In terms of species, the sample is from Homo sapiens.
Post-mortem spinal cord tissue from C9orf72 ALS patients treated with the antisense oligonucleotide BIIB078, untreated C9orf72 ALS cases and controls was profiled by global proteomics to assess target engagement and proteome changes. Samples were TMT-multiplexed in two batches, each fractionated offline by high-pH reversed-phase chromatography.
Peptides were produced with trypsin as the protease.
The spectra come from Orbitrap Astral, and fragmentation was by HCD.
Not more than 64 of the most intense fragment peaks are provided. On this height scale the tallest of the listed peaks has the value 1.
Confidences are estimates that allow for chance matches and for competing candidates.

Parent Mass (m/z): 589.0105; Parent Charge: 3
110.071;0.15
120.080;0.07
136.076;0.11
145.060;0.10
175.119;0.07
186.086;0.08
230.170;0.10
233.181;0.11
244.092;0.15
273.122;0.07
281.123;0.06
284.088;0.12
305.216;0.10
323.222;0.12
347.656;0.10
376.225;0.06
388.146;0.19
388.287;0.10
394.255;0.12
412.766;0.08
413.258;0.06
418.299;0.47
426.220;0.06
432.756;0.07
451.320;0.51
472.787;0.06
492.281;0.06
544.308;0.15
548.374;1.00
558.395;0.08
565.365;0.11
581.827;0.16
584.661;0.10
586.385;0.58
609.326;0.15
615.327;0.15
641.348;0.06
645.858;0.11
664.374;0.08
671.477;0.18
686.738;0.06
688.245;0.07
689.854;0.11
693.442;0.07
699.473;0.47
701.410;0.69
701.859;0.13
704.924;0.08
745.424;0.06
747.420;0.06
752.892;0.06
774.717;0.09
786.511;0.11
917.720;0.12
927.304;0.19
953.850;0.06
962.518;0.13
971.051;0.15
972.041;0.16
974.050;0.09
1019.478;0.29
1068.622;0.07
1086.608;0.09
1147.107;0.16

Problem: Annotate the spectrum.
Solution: 273.122 = int(SGQ), 305.216 = cleaved tag, 388.146 = int(SGQD), 418.299 = b1, 451.320 = y1, 548.374 = y2, 558.395 = a3, 586.385 = b3, 671.477 = a4, 699.473 = b4, 786.511 = b5, 1086.608 = b8

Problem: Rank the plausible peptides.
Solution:
#1 (+304.21)-LPALSGQDMPK(+304.21) (99%)

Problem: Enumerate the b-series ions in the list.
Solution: b1, b3, b4, b5 and b8.

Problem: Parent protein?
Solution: MAP7 domain-containing protein 2 (MAP7D2, Q96T17), residues 321 to 331.